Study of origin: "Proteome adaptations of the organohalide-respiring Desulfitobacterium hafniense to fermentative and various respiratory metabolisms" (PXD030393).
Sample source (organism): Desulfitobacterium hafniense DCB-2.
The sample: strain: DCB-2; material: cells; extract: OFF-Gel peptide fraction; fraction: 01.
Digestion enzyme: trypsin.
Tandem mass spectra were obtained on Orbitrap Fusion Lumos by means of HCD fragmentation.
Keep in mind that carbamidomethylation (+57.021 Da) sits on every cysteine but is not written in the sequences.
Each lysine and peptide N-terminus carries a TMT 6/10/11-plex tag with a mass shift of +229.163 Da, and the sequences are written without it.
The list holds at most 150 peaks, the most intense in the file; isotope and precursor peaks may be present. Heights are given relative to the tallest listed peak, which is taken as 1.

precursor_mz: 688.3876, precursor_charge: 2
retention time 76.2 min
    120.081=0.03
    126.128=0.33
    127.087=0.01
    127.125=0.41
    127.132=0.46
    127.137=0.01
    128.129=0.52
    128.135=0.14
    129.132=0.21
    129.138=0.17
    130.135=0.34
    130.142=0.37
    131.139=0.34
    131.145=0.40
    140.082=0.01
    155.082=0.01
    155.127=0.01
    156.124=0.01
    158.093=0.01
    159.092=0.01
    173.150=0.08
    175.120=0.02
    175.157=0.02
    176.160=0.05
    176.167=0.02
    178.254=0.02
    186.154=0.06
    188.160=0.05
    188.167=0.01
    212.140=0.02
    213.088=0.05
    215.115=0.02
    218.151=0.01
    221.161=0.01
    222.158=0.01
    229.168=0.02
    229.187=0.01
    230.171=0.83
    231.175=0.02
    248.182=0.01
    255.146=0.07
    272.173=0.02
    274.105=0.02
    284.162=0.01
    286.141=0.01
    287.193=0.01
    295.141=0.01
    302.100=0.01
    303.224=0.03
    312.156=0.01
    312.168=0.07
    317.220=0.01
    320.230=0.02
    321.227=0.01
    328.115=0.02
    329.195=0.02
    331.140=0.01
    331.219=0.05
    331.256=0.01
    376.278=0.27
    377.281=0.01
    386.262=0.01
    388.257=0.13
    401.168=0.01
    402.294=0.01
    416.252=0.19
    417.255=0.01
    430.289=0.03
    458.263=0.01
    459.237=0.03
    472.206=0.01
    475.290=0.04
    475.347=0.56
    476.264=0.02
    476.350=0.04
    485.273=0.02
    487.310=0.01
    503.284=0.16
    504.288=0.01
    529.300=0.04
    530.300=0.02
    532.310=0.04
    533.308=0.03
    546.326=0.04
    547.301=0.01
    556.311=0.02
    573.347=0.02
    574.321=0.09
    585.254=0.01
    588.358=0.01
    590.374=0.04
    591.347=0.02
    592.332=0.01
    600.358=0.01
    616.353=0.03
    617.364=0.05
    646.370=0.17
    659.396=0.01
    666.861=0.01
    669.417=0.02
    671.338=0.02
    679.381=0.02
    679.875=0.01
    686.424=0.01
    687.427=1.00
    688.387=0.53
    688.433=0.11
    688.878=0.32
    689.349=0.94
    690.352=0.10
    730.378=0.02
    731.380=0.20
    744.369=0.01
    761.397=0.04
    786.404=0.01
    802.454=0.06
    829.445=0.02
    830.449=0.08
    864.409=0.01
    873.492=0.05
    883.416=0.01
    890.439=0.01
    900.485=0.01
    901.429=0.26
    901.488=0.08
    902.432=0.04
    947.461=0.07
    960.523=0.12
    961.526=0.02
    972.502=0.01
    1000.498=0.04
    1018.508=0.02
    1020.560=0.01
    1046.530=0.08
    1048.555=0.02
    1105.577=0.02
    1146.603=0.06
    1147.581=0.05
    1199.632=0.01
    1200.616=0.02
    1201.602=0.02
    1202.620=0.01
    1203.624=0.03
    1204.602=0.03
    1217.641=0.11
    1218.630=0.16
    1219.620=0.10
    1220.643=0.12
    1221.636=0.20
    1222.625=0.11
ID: WSADPDVK
Match confidence: firm, 98%
Also possible: none close
Chemical formula: C57[13C]8H100N12[15N]2O18 | Theoretical neutral mass: 1374.7549 Da | Mass error: +4.2 ppm | Backbone bonds with an ion: 6 of 7 | Protein's organism: Desulfitobacterium hafniense | Peptide ends: one end was not made by the enzyme | Order taken from the database: D4-P5
Peak identities: reporter ion (126.128), reporter ion (127.125), reporter ion (127.132), reporter ion (127.137), reporter ion (128.129), reporter ion (128.135), reporter ion (129.132), reporter ion (129.138), reporter ion (130.135), reporter ion (130.142), reporter ion (131.139), reporter ion (131.145), Imm-W (159.092), intact tag (230.171), intact tag iso1 (231.175), internal SAD (274.105), internal PDV (312.156), internal DPD (328.115), y1+ (376.278), y1+ iso1 (377.281), a1+ (388.257), b1+ (416.252), b1+ iso1 (417.255), a2+ (475.290), y2+ (475.347), y2+ iso1 (476.350), b2-H2O+ (485.273), b2+ (503.284), b2+ iso1 (504.288), a3+ (546.326), b3-H2O+ (556.311), y3-NH3+ (573.347), b3+ (574.321), y3+ (590.374), y4-H2O+ (669.417), b4-H2O+ (671.338), prec-H2O++ (679.381), prec-NH3++ (679.875), prec++ (688.387), b5+ (786.404), y5+ (802.454), y6+ (873.492), b6-H2O+ (883.416), b6+ (901.429), b6+ iso1 (902.432), y7+ (960.523), y7+ iso1 (961.526), a7+ (972.502), b7+ (1000.498)